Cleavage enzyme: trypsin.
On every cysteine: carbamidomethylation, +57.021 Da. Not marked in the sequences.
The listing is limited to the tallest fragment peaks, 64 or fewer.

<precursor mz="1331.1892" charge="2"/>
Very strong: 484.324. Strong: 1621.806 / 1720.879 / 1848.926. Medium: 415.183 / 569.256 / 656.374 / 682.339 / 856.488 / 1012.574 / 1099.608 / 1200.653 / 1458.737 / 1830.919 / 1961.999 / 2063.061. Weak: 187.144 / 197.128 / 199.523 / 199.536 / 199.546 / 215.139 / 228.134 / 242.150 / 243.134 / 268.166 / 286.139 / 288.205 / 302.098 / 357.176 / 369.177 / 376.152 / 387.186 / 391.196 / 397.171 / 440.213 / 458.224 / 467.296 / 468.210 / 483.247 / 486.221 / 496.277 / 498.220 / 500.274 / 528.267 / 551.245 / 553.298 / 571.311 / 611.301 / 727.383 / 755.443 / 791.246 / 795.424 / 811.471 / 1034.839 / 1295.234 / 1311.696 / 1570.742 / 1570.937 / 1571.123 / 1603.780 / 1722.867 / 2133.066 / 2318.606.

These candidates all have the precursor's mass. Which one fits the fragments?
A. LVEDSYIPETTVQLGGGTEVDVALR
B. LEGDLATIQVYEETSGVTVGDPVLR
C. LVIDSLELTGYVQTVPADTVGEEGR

B, sequence LEGDLATIQVYEETSGVTVGDPVLR. Matching b and y ions: 1 for A, 17 for B and 0 for C.

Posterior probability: 99%
Peak annotations: y2 (288.21); y4 (484.32); y6 (656.37); y7 (755.44); y8 (856.49); y10 (1012.57); y11 (1099.61); y12 (1200.65); y14 (1458.74); y15 (1621.81); y16 (1720.88); y17 (1848.93); y18 (1962.00); y19 (2063.06); b2 (243.13); b4 (415.18); b5 (528.27); y4-NH3 (467.30); y13-H2O (1311.70); y15-H2O (1603.78); y17-H2O (1830.92); b4-H2O (397.17); b7-H2O (682.34); b8-H2O (795.42); a2 (215.14); a4 (387.19); a5 (500.27); internal PV (197.13); internal QV (228.13); internal IQ (242.15); internal GDL (286.14); internal EGD (302.10); internal GDLA (357.18); internal VGDP (369.18); internal QVY (391.20)